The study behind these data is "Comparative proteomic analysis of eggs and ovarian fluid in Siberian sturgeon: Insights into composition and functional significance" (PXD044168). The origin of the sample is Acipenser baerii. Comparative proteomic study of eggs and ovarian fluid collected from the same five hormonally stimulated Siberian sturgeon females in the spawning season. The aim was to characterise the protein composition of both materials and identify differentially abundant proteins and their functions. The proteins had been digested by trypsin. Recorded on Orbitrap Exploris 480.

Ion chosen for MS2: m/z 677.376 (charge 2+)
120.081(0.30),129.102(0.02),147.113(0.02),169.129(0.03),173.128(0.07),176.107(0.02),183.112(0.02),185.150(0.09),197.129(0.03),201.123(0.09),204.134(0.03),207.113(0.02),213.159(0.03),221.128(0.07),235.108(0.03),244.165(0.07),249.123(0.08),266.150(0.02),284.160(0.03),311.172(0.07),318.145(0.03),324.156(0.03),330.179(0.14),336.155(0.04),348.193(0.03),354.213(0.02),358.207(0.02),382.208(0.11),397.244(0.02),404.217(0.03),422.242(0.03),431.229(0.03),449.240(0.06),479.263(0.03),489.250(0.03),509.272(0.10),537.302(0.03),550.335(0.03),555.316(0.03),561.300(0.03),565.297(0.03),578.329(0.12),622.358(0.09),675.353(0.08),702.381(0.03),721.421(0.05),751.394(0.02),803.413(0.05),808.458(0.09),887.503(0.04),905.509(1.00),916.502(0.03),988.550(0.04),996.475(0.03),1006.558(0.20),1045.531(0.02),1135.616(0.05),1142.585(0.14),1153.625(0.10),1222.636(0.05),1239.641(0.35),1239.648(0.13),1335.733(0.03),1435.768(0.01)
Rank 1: LSFTPSVISAFGK
Match probability: 99%
Alternative assignments: n/a
Elemental formula: C64H100N14O18
Bonds covered: 10 of 12
Measured neutral mass: 1352.737 Da
Order taken from the database: L1-S2, A10-F11
Annotated peaks:
120.081 → imm F
129.102 → y1-H2O
147.113 → y1
173.128 → a2
183.112 → b2-H2O
201.123 → b2
204.134 → y2
207.113 → internal SF-CO
213.159 → internal VI
221.128 → internal FT-CO
235.108 → internal SF
249.123 → internal FT
266.150 → internal PSV-H2O
284.160 → internal PSV
318.145 → internal SFT-H2O
330.179 → b3-H2O
336.155 → internal SFT
348.193 → b3
397.244 → internal PSVI
422.242 → y4
431.229 → b4-H2O
449.240 → b4
509.272 → y5
555.316 → internal PSVISA
622.358 → y6
721.421 → y7
808.458 → y8
887.503 → y9-H2O
905.509 → y9
988.550 → y10-H2O
1006.558 → y10
1135.616 → y11-H2O
1153.625 → y11
1222.636 → y12-H2O